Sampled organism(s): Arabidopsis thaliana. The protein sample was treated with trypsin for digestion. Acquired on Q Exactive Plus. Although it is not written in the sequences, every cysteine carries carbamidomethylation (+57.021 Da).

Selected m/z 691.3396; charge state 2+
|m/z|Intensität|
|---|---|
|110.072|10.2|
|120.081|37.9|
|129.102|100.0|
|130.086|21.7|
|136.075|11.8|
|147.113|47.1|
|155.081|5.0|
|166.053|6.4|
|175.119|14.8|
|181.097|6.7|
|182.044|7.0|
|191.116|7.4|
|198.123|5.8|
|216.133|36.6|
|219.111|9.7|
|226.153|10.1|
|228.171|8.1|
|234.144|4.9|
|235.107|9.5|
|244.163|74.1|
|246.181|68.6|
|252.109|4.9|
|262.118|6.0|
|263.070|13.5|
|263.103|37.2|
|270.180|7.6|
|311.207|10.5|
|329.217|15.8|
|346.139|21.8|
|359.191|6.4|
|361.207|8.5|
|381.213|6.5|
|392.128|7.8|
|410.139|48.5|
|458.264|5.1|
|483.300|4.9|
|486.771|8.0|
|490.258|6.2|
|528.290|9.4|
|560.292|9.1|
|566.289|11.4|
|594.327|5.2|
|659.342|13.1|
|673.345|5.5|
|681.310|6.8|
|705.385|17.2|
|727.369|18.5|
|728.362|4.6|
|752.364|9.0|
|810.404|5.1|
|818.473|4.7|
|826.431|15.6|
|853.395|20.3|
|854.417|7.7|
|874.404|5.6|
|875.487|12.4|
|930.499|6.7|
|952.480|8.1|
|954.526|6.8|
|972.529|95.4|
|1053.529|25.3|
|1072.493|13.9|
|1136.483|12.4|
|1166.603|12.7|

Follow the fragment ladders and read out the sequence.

The precursor sits at m/z 691.3396 with charge 2+, so the neutral mass is 1380.665 Da.

Stepping through the y ions from the C-terminus, beginning from water plus a proton (19.018):
y1 147.113: +128.095 = K
y2 246.181: +99.068 = V
y3 361.207: +115.026 = D
y4 490.258: +129.051 = E
y6 705.385: +215.127 = a gap that could be K + S
y7 818.473: +113.088 = L/I
y8 875.487: +57.014 = G
y9 972.529: +97.042 = P
Subtracting the last y ion from MH+: 409.14 = a gap of unknown composition

b ladder (N-terminus first), start = proton (1.007):
b2 263.103: +262.096 = a gap that could be D + F, or M + M
b3 410.139: +147.036 = M(+15.99)
b(n) 1136.483: +726.344 = a gap of unknown composition
Going from the last b ion to the whole peptide (MH+ minus water): 227.18 = a gap that could be K + V

These steps get as far as {262.096}M(ox)PGL{215.127}EDVK, leaving the gaps open. Each L may be isoleucine.

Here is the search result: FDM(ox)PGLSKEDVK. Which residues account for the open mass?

262.096: FD, 262.095 by calculation
215.127: SK, 215.127 by calculation
Whole peptide: calculated 1380.660 Da, measured 1380.665.

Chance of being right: 99%
Explained peaks: 129.102 y1-H2O, 972.529 y9, 246.181 y2, 410.139 b3, 147.113 y1, 120.081 imm(F), 263.103 b2, 346.139 b3-CH4SO, 130.086 y1-NH3, 705.385 y6, 1072.493 b10-CH4SO, 263.070 internal-DM(ox), 659.342 precursor-CH4SO(2+), 875.487 y8, 1136.483 b10, 235.107 a2, 528.290 y10-CH4SO(2+), 560.292 y10(2+), 361.207 y3, 228.171 y2-H2O, 486.771 y9(2+), 392.128 b3-H2O, 954.526 y9-H2O, 490.258 y4, 874.404 b8-H2O, 458.264 internal-LSKE, 155.081 internal-PG, 818.473 y7
Probable second peptide in the scan: SKITVTADGQFSK/2 at m/z 691.37, with 216.133 b2, 234.144 y2, 329.217 b3, 381.213 y3, 952.480 y9, 1053.529 y10, 1166.603 y11